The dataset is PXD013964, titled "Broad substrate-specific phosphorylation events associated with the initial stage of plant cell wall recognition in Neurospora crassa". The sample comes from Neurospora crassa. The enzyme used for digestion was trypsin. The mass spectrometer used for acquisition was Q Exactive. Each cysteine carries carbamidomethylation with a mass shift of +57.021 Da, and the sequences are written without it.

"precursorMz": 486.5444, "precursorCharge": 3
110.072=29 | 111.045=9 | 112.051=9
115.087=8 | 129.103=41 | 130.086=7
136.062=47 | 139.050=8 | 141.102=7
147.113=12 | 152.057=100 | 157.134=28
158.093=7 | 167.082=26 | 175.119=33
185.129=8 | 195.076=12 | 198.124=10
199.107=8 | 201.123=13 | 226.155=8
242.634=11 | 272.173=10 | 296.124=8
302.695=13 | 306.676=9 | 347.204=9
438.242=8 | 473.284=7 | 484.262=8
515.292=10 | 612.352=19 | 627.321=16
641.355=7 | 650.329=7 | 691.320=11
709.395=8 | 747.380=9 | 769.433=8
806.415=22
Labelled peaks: y1 +R 175.12, y3 +AT 347.20, y4 +H 484.26, y4²⁺ 242.63, y7 +ALT 769.43, y1-NH3 158.09, b2-H3PO4 198.12, imm H 110.07
Peptide call: S(+79.97)KS(+79.97)PEALTHATR - strong
Mods: phosphorylation on S1 and phosphorylation on S3 | Theoretical neutral mass: 1456.6113 Da | Matched intensity: 18% | Bond coverage: 4 of 11 | Organism: Neurospora crassa | Neutral mass: 1456.611 Da